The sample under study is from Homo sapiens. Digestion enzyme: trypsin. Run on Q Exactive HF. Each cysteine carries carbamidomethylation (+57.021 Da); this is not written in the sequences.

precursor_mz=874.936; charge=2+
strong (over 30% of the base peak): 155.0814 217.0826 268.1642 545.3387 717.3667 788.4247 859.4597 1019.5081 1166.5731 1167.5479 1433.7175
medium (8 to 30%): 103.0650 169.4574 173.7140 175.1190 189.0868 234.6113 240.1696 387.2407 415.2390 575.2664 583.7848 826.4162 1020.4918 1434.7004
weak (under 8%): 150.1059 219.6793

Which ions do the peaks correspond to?
155.0814 PG internal, 175.1190 y1, 189.0868 a2, 217.0826 b2, 268.1642 PGI internal, 545.3387 y4, 575.2664 y10-NH3(2+), 583.7848 y10(2+), 717.3667 y13(2+), 788.4247 y7, 859.4597 y8, 1019.5081 y9, 1166.5731 y10, 1433.7175 y13

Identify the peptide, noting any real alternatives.
SEVPGIFCAGADLKER
Confidence: almost certain, 99%
Competing matches: nothing close

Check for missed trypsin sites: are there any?
1; cleavage was missed after K14.

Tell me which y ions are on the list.
y1, y4, y7, y8, y9, y10 and y13.